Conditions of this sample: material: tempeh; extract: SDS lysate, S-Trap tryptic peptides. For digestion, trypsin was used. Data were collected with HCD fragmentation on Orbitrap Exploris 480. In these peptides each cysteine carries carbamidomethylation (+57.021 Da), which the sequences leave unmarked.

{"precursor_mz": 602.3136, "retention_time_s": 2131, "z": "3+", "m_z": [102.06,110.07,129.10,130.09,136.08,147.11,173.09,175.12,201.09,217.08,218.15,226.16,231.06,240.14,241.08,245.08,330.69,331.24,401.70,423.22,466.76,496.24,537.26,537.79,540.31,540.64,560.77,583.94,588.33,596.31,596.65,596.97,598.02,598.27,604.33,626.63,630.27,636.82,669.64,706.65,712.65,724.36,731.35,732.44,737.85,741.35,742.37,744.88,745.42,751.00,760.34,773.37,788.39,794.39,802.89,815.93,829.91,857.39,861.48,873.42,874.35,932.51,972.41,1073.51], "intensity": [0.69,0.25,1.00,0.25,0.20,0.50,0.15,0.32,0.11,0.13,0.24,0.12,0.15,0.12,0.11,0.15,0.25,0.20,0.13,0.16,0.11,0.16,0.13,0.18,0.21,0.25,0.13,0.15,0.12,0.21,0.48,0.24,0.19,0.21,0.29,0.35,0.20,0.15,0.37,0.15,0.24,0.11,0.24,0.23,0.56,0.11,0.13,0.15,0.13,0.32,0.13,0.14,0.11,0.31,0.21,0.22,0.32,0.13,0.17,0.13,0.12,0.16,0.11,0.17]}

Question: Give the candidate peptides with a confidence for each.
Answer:
#1 AREMKDAAAEKASDIAK	very high, 98%

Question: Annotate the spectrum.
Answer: 102.06 imm. E; 129.10 y1-H2O; 130.09 y1-NH3; 147.11 y1; 218.15 y2; 331.24 y3; 401.70 b7++; 466.76 y9++; 537.26 b10++; 537.79 y11++; 596.31 precursor-H2O+++; 604.33 y6; 636.82 b12++; 731.35 b6; 737.85 b14++; 794.39 b15++; 829.91 b16++; 873.42 b8; 932.51 y9; 1073.51 b10